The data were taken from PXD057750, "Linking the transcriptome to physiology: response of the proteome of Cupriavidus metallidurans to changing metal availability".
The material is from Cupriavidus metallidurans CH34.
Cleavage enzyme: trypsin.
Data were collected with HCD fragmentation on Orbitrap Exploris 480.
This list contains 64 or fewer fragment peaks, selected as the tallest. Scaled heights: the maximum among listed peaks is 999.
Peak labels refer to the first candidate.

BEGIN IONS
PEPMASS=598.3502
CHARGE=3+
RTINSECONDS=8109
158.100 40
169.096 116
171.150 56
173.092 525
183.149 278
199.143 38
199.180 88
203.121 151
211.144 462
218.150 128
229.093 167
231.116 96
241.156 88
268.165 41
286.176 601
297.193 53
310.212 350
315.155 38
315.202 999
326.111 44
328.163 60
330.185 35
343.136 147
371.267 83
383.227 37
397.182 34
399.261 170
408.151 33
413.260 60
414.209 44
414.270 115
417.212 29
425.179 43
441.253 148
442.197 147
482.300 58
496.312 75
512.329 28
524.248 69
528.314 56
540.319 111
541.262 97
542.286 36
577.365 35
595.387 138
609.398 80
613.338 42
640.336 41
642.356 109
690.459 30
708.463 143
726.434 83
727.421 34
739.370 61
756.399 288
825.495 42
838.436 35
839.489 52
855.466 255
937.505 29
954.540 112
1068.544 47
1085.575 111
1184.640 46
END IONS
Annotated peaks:
218.15 y(2)
315.20 y(3)
414.27 y(4)
528.31 y(5)
642.36 y(6)
756.40 y(7)
855.47 y(8)
954.54 y(9)
1085.58 y(10)
1184.64 y(11)
173.09 b(2)
286.18 b(3)
399.26 b(4)
496.31 b(5)
609.40 b(6)
708.46 b(7)
297.19 y(3)-H2O
739.37 y(7)-NH3
838.44 y(8)-NH3
937.51 y(9)-NH3
1068.54 y(10)-NH3
268.17 b(3)-H2O
690.46 b(7)-H2O
371.27 a(4)
169.10 PA internal
171.15 VV-CO internal
183.15 IP-CO internal
199.14 VV internal
203.12 VM-CO internal
211.14 IP internal
229.09 NN internal
231.12 VM internal
310.21 PLV internal
328.16 VNN internal
330.19 VMV internal
343.14 NNN internal
441.25 PLVM internal
540.32 PLVMV internal
Possible identities:
1) TALIPLVMVVNNNVPAK (confidence 99%)
Modifications: none | Monoisotopic mass: 1792.0281 Da | Intensity explained: 81% | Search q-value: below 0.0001 | Protein match: Extra-cytoplasmatic solute receptor (bug, Q1LFC4) | Location: 151-167 | Protein's organism: Cupriavidus metallidurans | Order not shown by the fragments: T1-A2, A16-K17